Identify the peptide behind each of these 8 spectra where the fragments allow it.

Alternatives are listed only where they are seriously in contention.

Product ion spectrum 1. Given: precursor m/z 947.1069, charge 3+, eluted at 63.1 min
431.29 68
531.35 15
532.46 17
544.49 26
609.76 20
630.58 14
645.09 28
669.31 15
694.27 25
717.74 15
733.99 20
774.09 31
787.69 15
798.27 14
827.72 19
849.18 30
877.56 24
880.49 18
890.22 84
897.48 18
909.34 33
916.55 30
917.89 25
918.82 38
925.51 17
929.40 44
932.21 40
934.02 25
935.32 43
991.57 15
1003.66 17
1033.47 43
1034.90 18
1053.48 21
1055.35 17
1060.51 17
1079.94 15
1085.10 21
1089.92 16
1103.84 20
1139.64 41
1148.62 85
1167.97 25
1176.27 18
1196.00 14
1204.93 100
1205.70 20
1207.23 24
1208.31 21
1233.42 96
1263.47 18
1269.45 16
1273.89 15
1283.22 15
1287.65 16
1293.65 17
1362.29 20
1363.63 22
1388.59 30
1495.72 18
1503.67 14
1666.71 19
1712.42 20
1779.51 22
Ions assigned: none
Sequence: no confident match

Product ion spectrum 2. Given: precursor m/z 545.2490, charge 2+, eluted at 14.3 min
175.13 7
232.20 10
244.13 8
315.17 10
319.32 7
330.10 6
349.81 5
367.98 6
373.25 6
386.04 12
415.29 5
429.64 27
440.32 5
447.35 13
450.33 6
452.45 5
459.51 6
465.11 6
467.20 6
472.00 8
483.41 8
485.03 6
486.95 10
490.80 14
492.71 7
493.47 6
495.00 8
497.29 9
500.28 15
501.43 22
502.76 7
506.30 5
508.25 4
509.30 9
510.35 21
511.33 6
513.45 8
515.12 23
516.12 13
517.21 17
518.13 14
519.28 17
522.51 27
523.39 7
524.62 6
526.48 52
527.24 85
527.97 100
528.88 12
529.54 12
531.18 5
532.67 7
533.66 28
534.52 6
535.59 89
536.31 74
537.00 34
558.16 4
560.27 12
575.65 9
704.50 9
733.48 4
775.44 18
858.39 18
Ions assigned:
* 175.13 = y(1)
* 232.20 = y(2)
* 319.32 = y(3)
* 447.35 = y(4)
* 704.50 = y(6)
* 775.44 = y(7)
* 452.45 = y(9)++
* 244.13 = b(3)
* 315.17 = b(4)
* 386.04 = b(5)
* 515.12 = b(6)
* 858.39 = b(9)
* 497.29 = b(6)-H2O
* 536.31 = precursor-H2O++
Sequence: (fo)-ASGAAEQQSGR (high)

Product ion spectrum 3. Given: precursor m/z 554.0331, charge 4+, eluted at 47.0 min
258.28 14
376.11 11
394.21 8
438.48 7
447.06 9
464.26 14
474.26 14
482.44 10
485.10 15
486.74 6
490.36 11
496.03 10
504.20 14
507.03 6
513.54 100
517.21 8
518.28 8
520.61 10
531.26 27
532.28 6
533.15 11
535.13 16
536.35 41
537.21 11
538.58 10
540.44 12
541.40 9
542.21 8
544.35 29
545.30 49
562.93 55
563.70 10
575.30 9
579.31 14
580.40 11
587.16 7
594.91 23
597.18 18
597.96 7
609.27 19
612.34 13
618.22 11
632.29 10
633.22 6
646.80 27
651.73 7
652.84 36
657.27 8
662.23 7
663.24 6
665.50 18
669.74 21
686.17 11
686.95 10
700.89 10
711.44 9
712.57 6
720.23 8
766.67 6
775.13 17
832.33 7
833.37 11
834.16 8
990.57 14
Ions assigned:
* 482.44 = y(4)
* 485.10 = y(8)++
* 513.54 = y(9)++
* 562.93 = y(10)++
* 612.34 = y(11)++
* 669.74 = y(12)++
* 720.23 = y(13)++
* 609.27 = y(17)+++
* 652.84 = y(18)+++
* 258.28 = b(2)
* 490.36 = b(4)
* 662.23 = b(6)
* 990.57 = b(9)
* 545.30 = b(10)++
* 594.91 = b(11)++
* 536.35 = b(10)-H2O++
Sequence: AWMTN(deam)GITNVVGDNTRPPLR (high); or AWMTNGITN(deam)VVGDNTRPPLR (very low)
These differ only in where the modification sits.

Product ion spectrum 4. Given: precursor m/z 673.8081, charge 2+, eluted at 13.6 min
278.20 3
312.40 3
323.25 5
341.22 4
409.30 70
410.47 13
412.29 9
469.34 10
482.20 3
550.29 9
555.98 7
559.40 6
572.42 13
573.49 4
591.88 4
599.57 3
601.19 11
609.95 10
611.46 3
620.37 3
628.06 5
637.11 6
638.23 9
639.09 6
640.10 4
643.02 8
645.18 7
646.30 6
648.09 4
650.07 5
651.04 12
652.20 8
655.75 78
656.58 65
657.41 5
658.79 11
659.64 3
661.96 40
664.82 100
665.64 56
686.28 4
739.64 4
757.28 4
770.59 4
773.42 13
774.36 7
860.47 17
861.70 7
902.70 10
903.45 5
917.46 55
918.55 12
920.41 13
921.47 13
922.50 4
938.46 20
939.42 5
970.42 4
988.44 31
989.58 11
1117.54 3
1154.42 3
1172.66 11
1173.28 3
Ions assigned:
* 409.30 = y(3)
* 572.42 = y(4)
* 686.28 = y(5)
* 773.42 = y(6)
* 860.47 = y(7)
* 917.46 = y(8)
* 988.44 = y(9)
* 1117.54 = y(10)
* 559.40 = y(10)++
* 609.95 = y(11)++
* 638.23 = y(12)++
* 938.46 = b(10)
* 1172.66 = b(12)
* 970.42 = y(9)-H2O
* 550.29 = y(10)-H2O++
* 341.22 = b(4)-H2O
* 412.29 = b(5)-H2O
* 469.34 = b(6)-H2O
* 757.28 = b(9)-H2O
* 920.41 = b(10)-H2O
* 664.82 = precursor-H2O++
* 410.47 = y(3) 13C
* 573.49 = y(4) 13C
* 774.36 = y(6) 13C
* 918.55 = y(8) 13C
* 939.42 = b(10) 13C
* 989.58 = y(9) 13C
Sequence: AGTQ(deam)AGSSNYPHR (very high)

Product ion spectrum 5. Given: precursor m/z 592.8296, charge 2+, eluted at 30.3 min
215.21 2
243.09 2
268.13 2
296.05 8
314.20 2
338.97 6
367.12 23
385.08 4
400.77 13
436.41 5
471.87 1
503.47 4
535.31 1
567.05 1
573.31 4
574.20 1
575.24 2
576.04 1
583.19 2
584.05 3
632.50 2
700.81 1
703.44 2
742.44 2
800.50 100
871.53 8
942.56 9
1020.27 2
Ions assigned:
* 503.47 = y(5)
* 800.50 = y(8)
* 400.77 = y(8)++
* 871.53 = y(9)
* 436.41 = y(9)++
* 942.56 = y(10)
* 243.09 = b(2)
* 314.20 = b(3)
* 296.05 = b(3)-H2O
* 367.12 = b(4)-H2O
* 535.31 = b(6)-H2O
* 215.21 = a(2)
* 584.05 = precursor-H2O++
Sequence: ELAAPAQ(deam)GSVLK (very high)

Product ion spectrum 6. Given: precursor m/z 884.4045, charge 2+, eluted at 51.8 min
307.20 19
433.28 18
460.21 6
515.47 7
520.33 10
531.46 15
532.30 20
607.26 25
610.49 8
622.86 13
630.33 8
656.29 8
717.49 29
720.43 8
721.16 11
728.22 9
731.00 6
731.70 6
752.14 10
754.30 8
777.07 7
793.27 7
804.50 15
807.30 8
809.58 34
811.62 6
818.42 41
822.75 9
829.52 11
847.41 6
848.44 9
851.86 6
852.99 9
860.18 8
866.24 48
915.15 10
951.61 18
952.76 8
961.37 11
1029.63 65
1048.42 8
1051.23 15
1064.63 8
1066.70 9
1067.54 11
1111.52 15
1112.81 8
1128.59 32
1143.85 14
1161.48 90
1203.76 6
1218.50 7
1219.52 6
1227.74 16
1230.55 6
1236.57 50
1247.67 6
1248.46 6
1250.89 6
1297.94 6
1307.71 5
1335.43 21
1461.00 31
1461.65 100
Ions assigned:
* 307.20 = y(2)
* 520.33 = y(4)
* 607.26 = y(5)
* 720.43 = y(6)
* 807.30 = y(7)
* 1051.23 = y(9)
* 1236.57 = y(11)
* 1335.43 = y(12)
* 433.28 = b(3)
* 532.30 = b(4)
* 717.49 = b(6)
* 961.37 = b(8)
* 1048.42 = b(9)
* 1161.48 = b(10)
* 1248.46 = b(11)
* 1461.65 = b(13)
* 1218.50 = y(11)-H2O
* 1230.55 = b(11)-H2O
* 804.50 = a(7)
Sequence: VFWVGQDESLSNVC(pam)N (moderate)

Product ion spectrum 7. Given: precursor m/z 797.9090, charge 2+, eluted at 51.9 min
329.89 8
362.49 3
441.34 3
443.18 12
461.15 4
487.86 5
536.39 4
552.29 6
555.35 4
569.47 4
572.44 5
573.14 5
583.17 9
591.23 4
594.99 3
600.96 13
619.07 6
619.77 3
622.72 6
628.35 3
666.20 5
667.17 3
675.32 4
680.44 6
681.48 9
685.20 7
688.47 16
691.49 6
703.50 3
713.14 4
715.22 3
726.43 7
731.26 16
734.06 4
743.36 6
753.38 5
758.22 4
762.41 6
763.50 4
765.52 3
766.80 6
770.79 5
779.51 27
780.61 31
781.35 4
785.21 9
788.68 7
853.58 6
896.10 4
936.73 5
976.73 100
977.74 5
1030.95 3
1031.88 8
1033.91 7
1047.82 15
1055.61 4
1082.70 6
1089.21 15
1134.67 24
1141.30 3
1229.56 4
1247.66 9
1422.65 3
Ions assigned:
* 552.29 = y(4)
* 681.48 = y(5)
* 780.61 = y(6)
* 976.73 = y(8)
* 1047.82 = y(9)
* 1134.67 = y(10)
* 1247.66 = y(11)
* 443.18 = b(3)-H2O
* 688.47 = a(6)
* 977.74 = y(8) 13C
Sequence: EW(diox)ISAPVVEYITR (high)

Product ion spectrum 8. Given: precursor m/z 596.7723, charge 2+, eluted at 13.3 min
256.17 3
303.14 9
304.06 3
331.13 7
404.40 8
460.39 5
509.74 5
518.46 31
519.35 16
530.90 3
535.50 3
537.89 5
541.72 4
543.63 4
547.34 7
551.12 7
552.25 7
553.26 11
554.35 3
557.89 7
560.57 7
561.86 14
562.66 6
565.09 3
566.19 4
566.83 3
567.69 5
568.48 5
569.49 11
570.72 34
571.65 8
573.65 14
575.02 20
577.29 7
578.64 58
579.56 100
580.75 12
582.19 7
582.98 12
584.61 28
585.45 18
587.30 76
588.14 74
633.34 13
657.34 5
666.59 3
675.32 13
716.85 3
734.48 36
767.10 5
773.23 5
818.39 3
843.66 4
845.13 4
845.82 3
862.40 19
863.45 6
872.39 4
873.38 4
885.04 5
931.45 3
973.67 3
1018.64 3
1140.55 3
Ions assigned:
* 404.40 = y(4)
* 518.46 = y(5)
* 633.34 = y(6)
* 734.48 = y(7)
* 862.40 = y(8)
* 547.34 = y(10)++
* 331.13 = b(3)
* 675.32 = b(6)
* 657.34 = b(6)-H2O
* 872.39 = b(8)-H2O
* 303.14 = y(3) or a(3)
* 587.30 = precursor-H2O++
* 863.45 = y(8) 13C
Sequence: VGC(pam)QTDNTGAR (moderate)

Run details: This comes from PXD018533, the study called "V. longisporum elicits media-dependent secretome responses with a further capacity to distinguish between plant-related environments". Material from Verticillium longisporum was analysed. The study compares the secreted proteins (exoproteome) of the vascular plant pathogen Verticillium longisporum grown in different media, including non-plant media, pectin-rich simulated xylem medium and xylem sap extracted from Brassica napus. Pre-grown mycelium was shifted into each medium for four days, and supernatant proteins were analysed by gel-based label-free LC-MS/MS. Supernatant proteins precipitated with TCA/acetone, separated by 12% SDS-PAGE, lanes cut into ten slices, in-gel trypsin digestion; C18 PepMap nano-LC with LTQ Velos Pro MS/MS; Proteome Discoverer Sequest/Mascot search, spectral counting. Experimental condition: strain: Vl43; material: culture supernatant (exoproteome); medium: simulated xylem medium; time: 4 days in test medium after 4 days pre-culture. Proteolysis: trypsin. Setup: LTQ Orbitrap Velos, CID. Fragments were measured at unit resolution, so match them within 0.5 m/z.